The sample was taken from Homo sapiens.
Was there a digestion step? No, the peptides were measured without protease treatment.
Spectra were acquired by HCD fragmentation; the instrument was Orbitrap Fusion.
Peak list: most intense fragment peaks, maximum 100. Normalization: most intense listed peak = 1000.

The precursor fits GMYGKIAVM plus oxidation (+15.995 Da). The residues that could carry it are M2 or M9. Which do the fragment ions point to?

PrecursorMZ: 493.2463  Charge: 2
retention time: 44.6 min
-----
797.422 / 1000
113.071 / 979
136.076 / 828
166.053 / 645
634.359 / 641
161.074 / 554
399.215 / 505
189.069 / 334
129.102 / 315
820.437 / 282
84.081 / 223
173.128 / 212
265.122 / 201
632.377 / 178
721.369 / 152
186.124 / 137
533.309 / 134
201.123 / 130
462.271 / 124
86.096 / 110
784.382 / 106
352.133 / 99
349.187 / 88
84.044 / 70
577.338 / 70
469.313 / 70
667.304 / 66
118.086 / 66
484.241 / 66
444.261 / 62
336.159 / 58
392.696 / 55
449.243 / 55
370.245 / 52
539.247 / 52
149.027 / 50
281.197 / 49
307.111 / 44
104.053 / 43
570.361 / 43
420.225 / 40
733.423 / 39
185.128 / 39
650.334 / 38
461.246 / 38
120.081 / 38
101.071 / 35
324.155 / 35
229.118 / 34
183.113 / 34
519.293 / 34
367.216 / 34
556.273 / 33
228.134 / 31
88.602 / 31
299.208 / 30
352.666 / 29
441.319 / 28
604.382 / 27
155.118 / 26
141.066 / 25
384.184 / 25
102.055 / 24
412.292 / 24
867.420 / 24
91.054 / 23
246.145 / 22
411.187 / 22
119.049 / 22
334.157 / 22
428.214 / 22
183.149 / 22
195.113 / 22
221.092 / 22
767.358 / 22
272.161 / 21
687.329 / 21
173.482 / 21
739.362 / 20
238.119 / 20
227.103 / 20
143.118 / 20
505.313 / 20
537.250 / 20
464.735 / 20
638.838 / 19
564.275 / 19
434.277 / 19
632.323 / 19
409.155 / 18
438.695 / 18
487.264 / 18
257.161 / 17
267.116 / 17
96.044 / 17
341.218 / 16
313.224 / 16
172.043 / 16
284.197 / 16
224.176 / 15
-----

The modification is on M9: GMYGKIAVM(ox). A fit to y1 at 166.053, y6 at 634.359 and y7 at 797.422 is obtained with M9 and not with M2.

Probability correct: 0.99
Fragment ions: 84.081: immonium K-NH3 | 86.096: immonium L/I | 102.055: y1-CH4SO | 104.053: immonium M | 136.076: immonium Y | 161.074: a2 | 166.053: y1 | 185.128: internal IA | 186.124: internal GK | 189.069: b2 | 221.092: internal YG | 265.122: y2 | 272.161: y3-CH4SO | 284.197: internal IAV | 299.208: internal GKI | 313.224: internal KIA | 336.159: y3 | 349.187: internal YGK | 352.133: b3 | 367.216: y7-CH4SO++ | 370.245: internal GKIA | 399.215: y7++ | 409.155: b4 | 412.292: internal KIAV | 449.243: y4 | 461.246: parent-CH4SO++ | 462.271: internal YGKI | 464.735: y8++ | 484.241: parent-H2O++ | 537.250: b5 | 570.361: y6-CH4SO | 577.338: y5 | 632.323: b6-H2O | 634.359: y6 | 650.334: b6 | 721.369: b7 | 733.423: y7-CH4SO | 797.422: y7 | 820.437: b8
Probably mixed in: SLPPESQQV (2+, m/z 492.75): 118.086: y1 | 201.123: b2 | 246.145: y2 | 687.329: y6 | 739.362: b7 | 784.382: y7 | 867.420: b8